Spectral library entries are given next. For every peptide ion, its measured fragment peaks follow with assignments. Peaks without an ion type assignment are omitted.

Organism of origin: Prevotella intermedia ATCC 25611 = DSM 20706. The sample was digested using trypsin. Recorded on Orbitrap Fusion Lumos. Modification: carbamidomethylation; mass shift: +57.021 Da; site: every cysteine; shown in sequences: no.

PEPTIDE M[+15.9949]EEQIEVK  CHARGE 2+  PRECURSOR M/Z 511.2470
    (84.044, 13) "immonium E-H2O"
    (84.080, 31) "immonium K-NH3"
    (86.096, 67) "immonium L/I"
    (102.054, 18) "immonium E"
    (129.102, 100) "y1-H2O"
    (130.086, 35) "y1-NH3"
    (147.112, 96) "y1"
    (213.087, 16) "b2-CH4SO"
    (242.150, 16) "QI internal"
    (246.181, 70) "y2"
    (249.090, 32) "a2"
    (259.075, 15) "b2-H2O"
    (259.092, 12) "EE internal"
    (277.085, 24) "b2"
    (357.213, 32) "y3-H2O"
    (375.224, 26) "y3"
    (406.128, 15) "b3"
    (479.248, 72) "parent-CH4SO²⁺"
    (488.308, 25) "y4"
    (534.187, 12) "b4"
    (599.340, 31) "y5-NH3"
    (616.366, 26) "y5"
    (712.315, 15) "b6-CH4SO"
    (745.409, 46) "y6"
    (856.438, 12) "y7-H2O"
    (874.451, 21) "y7"
Estimated confidence: firm, 99%

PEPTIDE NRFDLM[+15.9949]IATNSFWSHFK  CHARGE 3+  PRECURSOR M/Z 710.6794
    (110.071, 65) "immonium H"
    (120.080, 71) "immonium F"
    (129.102, 100) "y1-H2O"
    (130.086, 25) "y1-NH3"
    (147.113, 48) "y1"
    (397.187, 34) "b6²⁺"
    (533.247, 35) "b4"
    (646.330, 67) "b5"
    (704.358, 20) "y5"
    (793.366, 91) "b6"
    (851.416, 32) "y6"
    (906.451, 27) "b7"
    (938.452, 23) "y7"
    (977.489, 21) "b8"
    (1052.500, 21) "y8"
    (1153.542, 44) "y9"
    (1224.583, 24) "y10"
Estimated confidence: firm, 99%

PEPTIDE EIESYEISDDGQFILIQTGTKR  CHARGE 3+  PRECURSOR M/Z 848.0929
    (120.080, 55) "immonium F"
    (136.075, 99) "immonium Y"
    (173.128, 11) "IS-CO internal"
    (175.119, 31) "y1"
    (199.071, 12) "ES-H2O internal"
    (201.123, 14) "IS internal"
    (215.139, 100) "a2"
    (217.082, 17) "ES internal"
    (223.108, 14) "SY-CO internal"
    (225.124, 29) "b2-H2O"
    (243.134, 31) "b2"
    (251.103, 11) "SY internal"
    (293.114, 14) "YE internal"
    (441.199, 20) "b4-H2O"
    (562.331, 23) "y5"
    (690.390, 48) "y6"
    (803.475, 44) "y7"
    (839.943, 26) "y15²⁺"
    (896.486, 14) "y16²⁺"
    (916.558, 80) "y8"
    (1029.643, 37) "y9"
    (1086.047, 13) "y19²⁺"
    (1176.712, 29) "y10"
    (1361.788, 16) "y12"
    (1678.876, 18) "y15"
Estimated confidence: firm, 99%